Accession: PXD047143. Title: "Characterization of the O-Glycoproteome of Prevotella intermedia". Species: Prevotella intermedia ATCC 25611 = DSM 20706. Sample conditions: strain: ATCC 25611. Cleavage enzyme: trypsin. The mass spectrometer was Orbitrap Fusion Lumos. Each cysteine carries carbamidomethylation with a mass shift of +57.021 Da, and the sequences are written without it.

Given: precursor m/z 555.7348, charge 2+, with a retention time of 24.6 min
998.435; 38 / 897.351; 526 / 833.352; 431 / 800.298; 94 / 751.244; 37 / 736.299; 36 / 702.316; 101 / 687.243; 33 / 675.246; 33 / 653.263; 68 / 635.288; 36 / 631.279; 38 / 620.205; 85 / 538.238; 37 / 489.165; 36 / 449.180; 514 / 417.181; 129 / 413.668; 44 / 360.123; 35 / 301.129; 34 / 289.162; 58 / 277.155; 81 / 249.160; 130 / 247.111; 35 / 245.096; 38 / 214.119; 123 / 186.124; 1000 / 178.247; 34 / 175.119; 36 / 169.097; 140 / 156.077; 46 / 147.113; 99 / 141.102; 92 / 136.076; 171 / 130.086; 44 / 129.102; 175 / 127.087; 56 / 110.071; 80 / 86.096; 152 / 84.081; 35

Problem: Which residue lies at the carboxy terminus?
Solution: Lysine, K.

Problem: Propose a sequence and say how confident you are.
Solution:
1. NVPM[+15.9949]DEMMK | firm, 99%

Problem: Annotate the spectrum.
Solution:
| m/z | ion |
|---|---|
| 147.113 | y1 |
| 538.238 | y4 |
| 653.263 | y5 |
| 800.298 | y6 |
| 897.351 | y7 |
| 449.180 | y7^2+ |
| 214.119 | b2 |
| 129.102 | y1-H2O |
| 130.086 | y1-NH3 |
| 736.299 | y6-CH4SO |
| 833.352 | y7-CH4SO |
| 417.181 | y7-CH4SO^2+ |
| 186.124 | a2 |
| 245.096 | internal PM[+15.9949] |
| 360.123 | internal PM[+15.9949]D |
| 489.165 | internal PM[+15.9949]DE |
| 620.205 | internal PM[+15.9949]DEM |
| 751.244 | internal PM[+15.9949]DEMM |
| 84.081 | imm. K-NH3 |

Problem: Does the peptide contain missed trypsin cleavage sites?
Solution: No missed cleavages.